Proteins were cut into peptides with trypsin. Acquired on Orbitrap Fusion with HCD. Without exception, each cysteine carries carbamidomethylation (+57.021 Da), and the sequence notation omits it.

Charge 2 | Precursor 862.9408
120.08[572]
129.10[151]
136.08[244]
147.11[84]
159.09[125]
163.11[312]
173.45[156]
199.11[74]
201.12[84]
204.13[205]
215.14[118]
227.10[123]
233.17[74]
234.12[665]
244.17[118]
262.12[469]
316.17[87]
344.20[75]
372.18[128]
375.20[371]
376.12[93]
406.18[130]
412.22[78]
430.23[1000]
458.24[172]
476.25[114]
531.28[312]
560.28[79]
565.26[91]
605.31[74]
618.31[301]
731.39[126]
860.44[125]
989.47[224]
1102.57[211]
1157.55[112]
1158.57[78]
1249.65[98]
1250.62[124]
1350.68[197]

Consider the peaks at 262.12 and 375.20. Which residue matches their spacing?
The separation is 113.08, consistent with leucine or isoleucine (L/I) at residue mass 113.08.

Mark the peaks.
147.11 y1 +K, 204.13 y2 +G, 430.23 y4 +PE, 531.28 y5 +T, 618.31 y6 +S, 731.39 y7 +L, 860.44 y8 +E, 989.47 y9 +E, 1102.57 y10 +L, 1249.65 y11 +F, 1350.68 y12 +T, 262.12 b2 +NF, 375.20 b3 +L, 476.25 b4 +T, 129.10 y1-H2O, 412.22 y4-H2O, 458.24 b4-H2O, 605.31 b5-H2O, 234.12 a2, 199.11 int TP, 201.12 int LS, 215.14 int LT, 227.10 int PE, 120.08 imm F

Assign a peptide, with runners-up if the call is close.
  NFLTFLEELSTPEGK, very strong, 99%

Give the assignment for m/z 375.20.
Assignment for m/z 375.20: b3, i.e. the first 3 residues (NFL), charge 1+.

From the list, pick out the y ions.
y1, y2, y4, y5, y6, y7, y8, y9, y10, y11 and y12.

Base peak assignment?
The ion y4 gives the peak at m/z 430.23; it corresponds to the last 4 residues (PEGK), charge 1+.

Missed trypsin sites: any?
The peptide contains none.